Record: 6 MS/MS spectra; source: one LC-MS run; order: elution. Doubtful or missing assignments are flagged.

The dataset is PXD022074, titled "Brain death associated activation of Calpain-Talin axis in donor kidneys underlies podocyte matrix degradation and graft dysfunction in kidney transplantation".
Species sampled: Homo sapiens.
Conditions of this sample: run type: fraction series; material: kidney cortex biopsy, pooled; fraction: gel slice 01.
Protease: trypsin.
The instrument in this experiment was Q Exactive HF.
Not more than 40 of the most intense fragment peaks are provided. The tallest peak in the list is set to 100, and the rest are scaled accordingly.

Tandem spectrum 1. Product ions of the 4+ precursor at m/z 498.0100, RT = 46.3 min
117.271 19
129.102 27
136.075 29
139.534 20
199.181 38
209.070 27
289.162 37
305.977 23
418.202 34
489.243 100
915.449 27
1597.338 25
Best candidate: LLDDRKATVDMLQAEGGR at M+1 [55%]; or anything else [45%]
Peak identities:
117.271 19 none
129.102 27 none
136.075 29 none
139.534 20 none
199.181 38 a2
209.070 27 none
289.162 37 y3
305.977 23 none
418.202 34 y4
489.243 100 y5
915.449 27 none
1597.338 25 none

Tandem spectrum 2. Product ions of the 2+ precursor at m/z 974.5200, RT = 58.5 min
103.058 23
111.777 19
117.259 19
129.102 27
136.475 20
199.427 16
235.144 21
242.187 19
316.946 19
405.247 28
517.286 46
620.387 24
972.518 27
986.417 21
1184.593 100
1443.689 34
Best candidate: LKYVMQPDGIAVDWVGR at M+1 [90%]
Peak identities:
103.058 23 none
111.777 19 none
117.259 19 none
129.102 27 none
136.475 20 none
199.427 16 none
235.144 21 none
242.187 19 b2
316.946 19 none
405.247 28 b3
517.286 46 y4
620.387 24 none
972.518 27 y9
986.417 21 none
1184.593 100 y11
1443.689 34 y13

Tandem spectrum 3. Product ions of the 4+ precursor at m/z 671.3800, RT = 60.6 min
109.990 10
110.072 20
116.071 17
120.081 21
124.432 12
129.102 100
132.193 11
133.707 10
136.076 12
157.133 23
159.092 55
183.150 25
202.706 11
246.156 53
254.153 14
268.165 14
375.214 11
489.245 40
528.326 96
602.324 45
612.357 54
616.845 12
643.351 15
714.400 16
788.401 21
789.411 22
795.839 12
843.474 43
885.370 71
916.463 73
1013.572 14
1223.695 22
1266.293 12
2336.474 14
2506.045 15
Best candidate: KTLIANDGTALGVGFPIGITVDPARGK at M+1 [50%]; or KTLIAN(+0.98)DGTALGVGFPIGITVDPARGK [10%]; or anything else [40%]
Peak identities (top candidate):
109.990 10 none
110.072 20 none
116.071 17 none
120.081 21 immonium F
124.432 12 none
129.102 100 y1-H2O
132.193 11 none
133.707 10 none
136.076 12 none
157.133 23 none
159.092 55 none
183.150 25 none
202.706 11 none
246.156 53 none
254.153 14 none
268.165 14 PIG internal
375.214 11 none
489.245 40 none
528.326 96 y5
602.324 45 none
612.357 54 y12(2+)
616.845 12 none
643.351 15 y6
714.400 16 y14(2+)
788.401 21 none
789.411 22 none
795.839 12 none
843.474 43 y8
885.370 71 none
916.463 73 none
1013.572 14 y10
1223.695 22 y12
1266.293 12 none
2336.474 14 none
2506.045 15 none

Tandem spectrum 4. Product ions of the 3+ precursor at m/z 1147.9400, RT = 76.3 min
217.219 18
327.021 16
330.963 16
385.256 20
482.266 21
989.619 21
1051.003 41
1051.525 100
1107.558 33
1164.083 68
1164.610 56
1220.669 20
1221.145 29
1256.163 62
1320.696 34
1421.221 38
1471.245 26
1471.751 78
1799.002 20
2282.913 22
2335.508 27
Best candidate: AVESITSLEAIIIPYRVDVGNPEESLEMPLR at M+1 [60%]; or anything else [40%]
Peak identities:
217.219 18 none
327.021 16 none
330.963 16 none
385.256 20 y3
482.266 21 b5-H2O
989.619 21 none
1051.003 41 y18(2+)
1051.525 100 none
1107.558 33 y19(2+)
1164.083 68 none
1164.610 56 none
1220.669 20 y21(2+)
1221.145 29 none
1256.163 62 y22(2+)
1320.696 34 y23(2+)
1421.221 38 none
1471.245 26 y26(2+)
1471.751 78 y26(2+) iso1
1799.002 20 none
2282.913 22 none
2335.508 27 none

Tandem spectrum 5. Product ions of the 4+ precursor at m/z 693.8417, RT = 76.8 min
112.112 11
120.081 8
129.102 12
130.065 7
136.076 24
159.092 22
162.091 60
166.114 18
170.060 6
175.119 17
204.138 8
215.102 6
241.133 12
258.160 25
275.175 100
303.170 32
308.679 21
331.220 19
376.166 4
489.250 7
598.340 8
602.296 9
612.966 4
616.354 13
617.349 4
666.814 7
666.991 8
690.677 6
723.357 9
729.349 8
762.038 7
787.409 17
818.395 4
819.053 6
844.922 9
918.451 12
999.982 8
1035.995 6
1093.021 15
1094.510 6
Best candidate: (+26.02)-LYWVDAYFDKIEHSTFDGLDRR [85%]; or anything else [15%]
Peak identities:
112.112 11 a1
120.081 8 immonium F
129.102 12 none
130.065 7 none
136.076 24 immonium Y
159.092 22 immonium W
162.091 60 none
166.114 18 y2(2+)
170.060 6 none
175.119 17 y1
204.138 8 none
215.102 6 VD internal
241.133 12 none
258.160 25 none
275.175 100 a2
303.170 32 b2
308.679 21 y5(2+)
331.220 19 y2
376.166 4 none
489.250 7 b3
598.340 8 y5-H2O
602.296 9 y10(2+)
612.966 4 none
616.354 13 y5
617.349 4 none
666.814 7 y11(2+)
666.991 8 y16(3+)
690.677 6 y17(3+)
723.357 9 y12(2+)
729.349 8 none
762.038 7 y19(3+)
787.409 17 y13(2+)
818.395 4 none
819.053 6 none
844.922 9 y14(2+)
918.451 12 y15(2+)
999.982 8 y16(2+)
1035.995 6 none
1093.021 15 y18(2+)
1094.510 6 none

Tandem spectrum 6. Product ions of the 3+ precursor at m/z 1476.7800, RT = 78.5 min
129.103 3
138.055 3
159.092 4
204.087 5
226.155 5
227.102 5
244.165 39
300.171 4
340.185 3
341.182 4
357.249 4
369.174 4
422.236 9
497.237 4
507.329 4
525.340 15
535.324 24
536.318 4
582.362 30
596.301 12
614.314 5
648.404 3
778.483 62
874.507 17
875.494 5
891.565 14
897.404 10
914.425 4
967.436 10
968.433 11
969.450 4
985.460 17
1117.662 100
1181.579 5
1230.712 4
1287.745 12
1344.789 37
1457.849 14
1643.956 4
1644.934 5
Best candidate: SIEEAC(+57.02)FTLQYLNKLSMKPEPLFRSVGNTIDPVILFQK at M+2 [40%]; or SIEEAC(+57.02)FTLQYLN(+0.98)KLSMKPEPLFRSVGNTIDPVILFQK at M+1 [10%]; or SIEEAC(+57.02)FTLQYLNKLSMKPEPLFRSVGN(+0.98)TIDPVILFQK at M+1 [5%]; or anything else [45%]
Peak identities (top candidate):
129.103 3 y1-H2O
138.055 3 none
159.092 4 none
204.087 5 none
226.155 5 none
227.102 5 none
244.165 39 none
300.171 4 none
340.185 3 none
341.182 4 none
357.249 4 none
369.174 4 none
422.236 9 y3
497.237 4 none
507.329 4 none
525.340 15 none
535.324 24 y4
536.318 4 none
582.362 30 none
596.301 12 none
614.314 5 none
648.404 3 y5
778.483 62 none
874.507 17 none
875.494 5 none
891.565 14 none
897.404 10 none
914.425 4 none
967.436 10 none
968.433 11 none
969.450 4 none
985.460 17 none
1117.662 100 none
1181.579 5 none
1230.712 4 none
1287.745 12 y11
1344.789 37 none
1457.849 14 none
1643.956 4 none
1644.934 5 none